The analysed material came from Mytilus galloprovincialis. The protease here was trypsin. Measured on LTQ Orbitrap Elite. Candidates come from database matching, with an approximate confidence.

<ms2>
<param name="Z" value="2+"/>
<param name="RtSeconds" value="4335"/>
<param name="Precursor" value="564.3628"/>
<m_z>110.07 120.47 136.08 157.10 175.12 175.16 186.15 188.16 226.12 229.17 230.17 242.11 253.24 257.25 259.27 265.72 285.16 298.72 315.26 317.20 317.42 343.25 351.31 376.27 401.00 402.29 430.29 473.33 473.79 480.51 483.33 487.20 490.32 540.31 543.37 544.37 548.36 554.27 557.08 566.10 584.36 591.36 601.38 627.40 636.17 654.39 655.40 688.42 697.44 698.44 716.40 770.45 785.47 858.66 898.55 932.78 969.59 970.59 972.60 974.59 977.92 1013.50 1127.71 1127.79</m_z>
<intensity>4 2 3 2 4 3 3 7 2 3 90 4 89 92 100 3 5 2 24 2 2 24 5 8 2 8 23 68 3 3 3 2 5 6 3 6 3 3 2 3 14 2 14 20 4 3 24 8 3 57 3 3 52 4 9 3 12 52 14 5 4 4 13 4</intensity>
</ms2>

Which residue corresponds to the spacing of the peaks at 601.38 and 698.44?
Subtraction gives 97.06, which matches the residue mass of proline (P) (97.05).

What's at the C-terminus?
Lysine [K].

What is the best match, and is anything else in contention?
- (+229.16)-LSPGAPK(+229.16) [0.99]

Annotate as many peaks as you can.
376.27	y1
473.33	y2
544.37	y3
601.38	y4
698.44	y5
785.47	y6
343.25	b1
430.29	b2
584.36	b4
655.40	b5
315.26	a1
402.29	a2
627.40	a5
1127.71	precursor
226.12	internal PGA
242.11	internal SPG
230.17	intact tag

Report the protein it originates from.
Ankyrin (MGAL_10B052103, A0A8B6H9A3), residues 1074 to 1080.

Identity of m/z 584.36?
m/z 584.36: b4, the first 4 residues (LSPG), charge 1+.

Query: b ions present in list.
b1, b2, b4 and b5.